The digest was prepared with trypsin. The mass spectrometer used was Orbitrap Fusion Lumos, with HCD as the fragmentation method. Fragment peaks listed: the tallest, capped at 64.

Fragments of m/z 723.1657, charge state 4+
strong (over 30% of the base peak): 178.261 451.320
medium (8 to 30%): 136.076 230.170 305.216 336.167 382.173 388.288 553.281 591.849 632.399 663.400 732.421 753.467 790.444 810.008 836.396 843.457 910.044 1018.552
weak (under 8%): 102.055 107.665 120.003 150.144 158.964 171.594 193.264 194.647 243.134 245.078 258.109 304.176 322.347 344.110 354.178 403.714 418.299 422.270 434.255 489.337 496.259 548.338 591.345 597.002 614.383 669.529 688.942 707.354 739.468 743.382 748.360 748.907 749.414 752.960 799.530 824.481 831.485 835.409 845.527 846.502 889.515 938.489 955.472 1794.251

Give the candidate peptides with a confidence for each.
{"[TMTpro]-IAENVK[TMTpro]LELAEVEDNYK[TMTpro]": "near certain"}

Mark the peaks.
102.055 Imm-E, 136.076 Imm-Y, 305.216 whole tag, 418.299 b1, 451.320 y1, 489.337 b2, 614.383 y2, 632.399 b6^2, 688.942 b7^2, 732.421 b4, 753.467 b8^2, 810.008 b9^2, 831.485 b5, 843.457 y4, 845.527 b10^2, 910.044 b11^2, 955.472 y5-NH3

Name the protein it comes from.
Tax1-binding protein 1 homolog (Tax1bp1, Q3UKC1), residues 574 to 590.

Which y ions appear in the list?
y1, y2 and y4.

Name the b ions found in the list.
b1, b2, b4, b5, b6, b7, b8, b9, b10 and b11.